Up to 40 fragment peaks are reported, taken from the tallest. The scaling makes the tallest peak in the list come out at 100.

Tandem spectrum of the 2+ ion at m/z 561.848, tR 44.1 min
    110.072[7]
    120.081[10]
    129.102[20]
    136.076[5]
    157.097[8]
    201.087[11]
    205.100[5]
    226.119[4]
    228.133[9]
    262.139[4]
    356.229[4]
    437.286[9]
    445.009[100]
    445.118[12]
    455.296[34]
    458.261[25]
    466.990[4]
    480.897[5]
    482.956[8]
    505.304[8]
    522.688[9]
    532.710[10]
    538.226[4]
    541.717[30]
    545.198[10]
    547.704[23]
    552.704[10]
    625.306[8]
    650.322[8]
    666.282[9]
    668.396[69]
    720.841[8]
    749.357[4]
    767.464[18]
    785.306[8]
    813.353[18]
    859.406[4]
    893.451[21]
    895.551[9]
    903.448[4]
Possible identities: {"INKVPLPVDK": 0.99}
Elemental formula: C52H91N13O14; Monoisotopic mass: 1121.6808 Da; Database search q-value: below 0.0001; From protein: Secretoglobin family 3A member 2 (SCGB3A2, Q96PL1); Location: 24-33; Protein's organism: Homo sapiens; Termini: one end was not made by the enzyme; Stretches of unproven order: P5-L6, P7-V8, D9-K10
Explained peaks:
262.139 y2
458.261 y4
668.396 y6
767.464 y7
895.551 y8
505.304 y9(2+)
228.133 b2
356.229 b3
455.296 b4
129.102 y1-18
437.286 b4-18

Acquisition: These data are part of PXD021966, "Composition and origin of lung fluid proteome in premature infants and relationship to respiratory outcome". Sampled organism(s): Homo sapiens. Global proteomics of tracheal aspirate and plasma from intubated extremely premature infants with lung injury, to find the composition and origin of lung fluid proteins and candidate biomarkers of later respiratory outcome. This deposit contains tracheal aspirate and plasma runs from different infants. Experimental condition: material: tracheal aspirate; clinical group: intubated premature infant with lung injury. Enzymatic digestion was performed using trypsin. Fragmentation by HCD; spectra measured on Q Exactive.